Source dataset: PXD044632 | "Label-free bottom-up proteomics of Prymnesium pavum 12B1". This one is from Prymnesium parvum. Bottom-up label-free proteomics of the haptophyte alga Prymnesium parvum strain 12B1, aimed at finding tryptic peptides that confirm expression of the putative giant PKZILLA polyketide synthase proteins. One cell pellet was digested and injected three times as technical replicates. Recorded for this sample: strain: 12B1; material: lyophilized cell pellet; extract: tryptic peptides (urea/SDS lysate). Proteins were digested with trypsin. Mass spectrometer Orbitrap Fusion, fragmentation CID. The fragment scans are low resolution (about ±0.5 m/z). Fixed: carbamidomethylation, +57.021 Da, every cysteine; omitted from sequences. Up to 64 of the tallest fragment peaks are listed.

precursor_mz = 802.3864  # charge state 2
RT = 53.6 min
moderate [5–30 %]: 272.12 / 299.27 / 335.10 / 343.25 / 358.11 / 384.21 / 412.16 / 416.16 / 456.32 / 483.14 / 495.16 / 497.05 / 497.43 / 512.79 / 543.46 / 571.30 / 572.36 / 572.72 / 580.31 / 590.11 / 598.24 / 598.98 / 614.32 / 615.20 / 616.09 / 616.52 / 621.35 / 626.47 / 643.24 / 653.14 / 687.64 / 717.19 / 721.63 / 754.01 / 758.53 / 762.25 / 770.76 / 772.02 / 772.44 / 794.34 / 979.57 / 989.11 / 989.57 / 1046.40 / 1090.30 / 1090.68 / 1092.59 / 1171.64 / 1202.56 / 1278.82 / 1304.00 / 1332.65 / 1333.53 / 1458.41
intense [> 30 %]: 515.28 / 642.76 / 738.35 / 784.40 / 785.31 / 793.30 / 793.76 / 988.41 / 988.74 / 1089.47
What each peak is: y2 (272.12), y3 (343.25), b5-H2O (384.21), b6 (515.28), y7-NH3 or b7-H2O (598.24), prec-H2O^2+ (793.76), y10 (988.41), y11 (1089.47), y11 iso1 (1090.30), y12 (1202.56), b15 (1332.65), b15 iso1 (1333.53)
Top hit: AAASTLTPM(ox)EASGGAPR
How sure: 90%
Modified residues: oxidation on M9
Molecular formula: C65H110N20O25S
Calculated mass: 1602.7672 Da
Precursor mass error: -5.6 ppm
Share of listed intensity explained: 32%
Bonds covered: 5 of 16
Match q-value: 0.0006
Order not shown by the fragments: A1-T5, P8-G14, P16-R17